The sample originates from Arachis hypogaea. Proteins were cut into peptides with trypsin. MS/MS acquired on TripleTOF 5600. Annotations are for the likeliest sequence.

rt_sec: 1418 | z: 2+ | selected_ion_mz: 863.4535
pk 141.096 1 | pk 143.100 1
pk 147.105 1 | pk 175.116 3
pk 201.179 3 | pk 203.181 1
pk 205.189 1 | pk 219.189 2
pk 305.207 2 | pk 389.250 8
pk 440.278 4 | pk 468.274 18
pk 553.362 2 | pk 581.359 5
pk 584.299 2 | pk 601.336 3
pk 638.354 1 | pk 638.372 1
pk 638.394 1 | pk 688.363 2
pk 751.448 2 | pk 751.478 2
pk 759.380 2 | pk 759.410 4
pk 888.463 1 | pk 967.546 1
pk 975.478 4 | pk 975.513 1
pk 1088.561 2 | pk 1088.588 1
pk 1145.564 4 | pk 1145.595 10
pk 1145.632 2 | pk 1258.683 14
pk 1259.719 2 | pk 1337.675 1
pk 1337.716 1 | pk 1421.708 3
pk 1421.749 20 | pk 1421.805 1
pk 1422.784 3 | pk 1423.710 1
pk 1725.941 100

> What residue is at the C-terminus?
Arginine (R).

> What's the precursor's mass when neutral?
Take the m/z, subtract 1.00728, multiply what remains by 2, and you get 1724.892 Da.

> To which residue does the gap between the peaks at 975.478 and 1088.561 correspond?
The gap equals 113.083 and corresponds to leucine or isoleucine (L/I), which has a residue mass of 113.084.

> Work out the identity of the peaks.
175.116  y1 +R
389.250  y3 +TI
601.336  y5 +PD
688.363  y6 +S
759.410  y7 +A
975.478  y9 +SE
1088.561  y10 +L
1145.595  y11 +G
1258.683  y12 +I
468.274  b1 +(+304.21)-Y
581.359  b2 +I
638.372  b3 +G
751.478  b4 +L
967.546  b6 +SE
1337.675  b10
584.299  y5-NH3
440.278  a1
553.362  a2
1725.941  precursor

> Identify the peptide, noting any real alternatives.
(+304.21)-YIGLSEASPDTIR - 99%

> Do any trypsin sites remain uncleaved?
No, none.

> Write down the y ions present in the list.
y1, y3, y5, y6, y7, y9, y10, y11 and y12.